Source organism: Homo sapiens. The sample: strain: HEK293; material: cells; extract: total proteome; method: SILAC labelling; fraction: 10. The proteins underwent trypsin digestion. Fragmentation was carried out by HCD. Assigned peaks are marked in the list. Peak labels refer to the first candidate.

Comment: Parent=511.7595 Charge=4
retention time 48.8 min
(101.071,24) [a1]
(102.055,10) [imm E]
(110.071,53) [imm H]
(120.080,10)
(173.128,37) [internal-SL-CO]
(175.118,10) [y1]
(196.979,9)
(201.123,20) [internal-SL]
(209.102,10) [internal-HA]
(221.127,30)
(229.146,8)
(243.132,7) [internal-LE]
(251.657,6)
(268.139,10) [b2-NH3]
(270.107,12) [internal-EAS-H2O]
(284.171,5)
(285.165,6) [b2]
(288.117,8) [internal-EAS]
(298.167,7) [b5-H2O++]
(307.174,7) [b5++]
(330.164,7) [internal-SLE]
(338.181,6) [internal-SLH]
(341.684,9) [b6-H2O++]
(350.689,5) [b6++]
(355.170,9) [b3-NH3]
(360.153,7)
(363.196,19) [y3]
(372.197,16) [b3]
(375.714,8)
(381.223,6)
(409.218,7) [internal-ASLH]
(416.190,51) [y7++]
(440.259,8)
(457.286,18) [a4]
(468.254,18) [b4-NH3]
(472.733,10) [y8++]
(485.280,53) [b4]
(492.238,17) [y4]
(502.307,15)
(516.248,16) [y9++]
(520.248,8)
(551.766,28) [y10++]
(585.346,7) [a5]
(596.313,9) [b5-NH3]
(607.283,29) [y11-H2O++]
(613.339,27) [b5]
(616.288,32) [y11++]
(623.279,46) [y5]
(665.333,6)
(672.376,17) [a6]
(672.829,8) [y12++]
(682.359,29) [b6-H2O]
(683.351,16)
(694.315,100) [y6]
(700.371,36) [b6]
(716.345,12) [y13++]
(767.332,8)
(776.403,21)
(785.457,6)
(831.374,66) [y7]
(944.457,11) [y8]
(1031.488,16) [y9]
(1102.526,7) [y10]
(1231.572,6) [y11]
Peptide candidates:
- QRSLQSLEASLHAMESTR (prob. 99%)
Chemical formula: C83H142N28O30S; Monoisotopic mass: 2043.0167 Da; Precursor error: -3.8 ppm; Explained intensity: 85%; Backbone bonds with an ion: 15 of 17; Source protein: Structural maintenance of chromosomes protein 3 (SMC3, Q9UQE7); Neutral mass: 2043.009 Da; Order not shown by the fragments: Q1-R2, S16-T17